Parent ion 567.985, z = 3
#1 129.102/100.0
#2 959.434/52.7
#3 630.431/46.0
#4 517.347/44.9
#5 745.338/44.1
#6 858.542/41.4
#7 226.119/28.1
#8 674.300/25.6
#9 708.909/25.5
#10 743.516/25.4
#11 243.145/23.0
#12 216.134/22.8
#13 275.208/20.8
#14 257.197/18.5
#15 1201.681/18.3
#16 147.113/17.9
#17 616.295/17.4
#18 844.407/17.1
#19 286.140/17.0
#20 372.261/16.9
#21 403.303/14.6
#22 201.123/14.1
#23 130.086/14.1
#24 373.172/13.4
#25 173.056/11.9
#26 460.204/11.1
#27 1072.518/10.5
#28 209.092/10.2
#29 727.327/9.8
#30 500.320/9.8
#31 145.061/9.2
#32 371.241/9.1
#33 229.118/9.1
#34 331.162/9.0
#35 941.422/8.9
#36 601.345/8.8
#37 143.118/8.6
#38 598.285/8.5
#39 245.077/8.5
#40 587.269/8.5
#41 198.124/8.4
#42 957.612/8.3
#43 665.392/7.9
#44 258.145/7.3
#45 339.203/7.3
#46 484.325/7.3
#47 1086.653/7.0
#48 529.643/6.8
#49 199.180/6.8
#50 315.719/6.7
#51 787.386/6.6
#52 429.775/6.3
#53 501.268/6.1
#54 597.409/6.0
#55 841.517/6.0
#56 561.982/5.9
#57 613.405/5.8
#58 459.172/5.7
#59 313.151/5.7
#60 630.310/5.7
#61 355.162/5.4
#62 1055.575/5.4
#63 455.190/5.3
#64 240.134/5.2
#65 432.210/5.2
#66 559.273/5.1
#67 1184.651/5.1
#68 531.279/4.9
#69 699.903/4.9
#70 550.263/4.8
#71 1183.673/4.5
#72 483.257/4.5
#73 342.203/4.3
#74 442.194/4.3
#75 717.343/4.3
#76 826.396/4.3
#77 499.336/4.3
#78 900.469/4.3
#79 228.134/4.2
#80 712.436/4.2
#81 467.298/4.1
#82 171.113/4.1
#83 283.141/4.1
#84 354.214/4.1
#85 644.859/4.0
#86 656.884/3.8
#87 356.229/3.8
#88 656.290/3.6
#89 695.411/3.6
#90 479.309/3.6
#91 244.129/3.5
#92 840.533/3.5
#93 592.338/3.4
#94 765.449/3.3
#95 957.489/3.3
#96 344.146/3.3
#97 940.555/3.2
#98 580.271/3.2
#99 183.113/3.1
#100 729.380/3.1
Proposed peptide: unknown

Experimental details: The sample was taken from Borreliella burgdorferi. The sample: run type: fraction series; strain: B31-5A4; extract: total proteome, high pH reversed-phase fractionation; fraction: fraction 1.